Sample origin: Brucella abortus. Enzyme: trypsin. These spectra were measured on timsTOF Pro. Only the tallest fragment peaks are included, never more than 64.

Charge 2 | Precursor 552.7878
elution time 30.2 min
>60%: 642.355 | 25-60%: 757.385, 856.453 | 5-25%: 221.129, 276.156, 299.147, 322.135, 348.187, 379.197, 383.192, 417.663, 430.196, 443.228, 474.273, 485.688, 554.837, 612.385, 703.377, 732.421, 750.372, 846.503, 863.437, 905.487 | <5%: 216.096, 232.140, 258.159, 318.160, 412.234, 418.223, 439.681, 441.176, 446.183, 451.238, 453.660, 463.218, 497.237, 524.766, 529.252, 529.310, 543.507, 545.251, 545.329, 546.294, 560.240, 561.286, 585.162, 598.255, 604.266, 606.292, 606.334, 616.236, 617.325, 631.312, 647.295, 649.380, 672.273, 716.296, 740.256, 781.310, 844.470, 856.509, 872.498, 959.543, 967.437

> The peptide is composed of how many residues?
Number of residues: 10.

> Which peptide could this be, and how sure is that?
FTVDPALEGR (almost certain, 99%)

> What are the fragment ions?
221.129: a2; 232.140: y2; 348.187: b3; 379.197: y7^2; 383.192: internal VDPA; 463.218: b4; 474.273: y4; 631.312: b6; 642.355: y6; 757.385: y7; 856.453: y8

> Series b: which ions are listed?
b3, b4 and b6.

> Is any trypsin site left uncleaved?
No site was missed.

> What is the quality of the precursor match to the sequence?
Since the calculated m/z is 552.7878, the error works out to -0.1 ppm.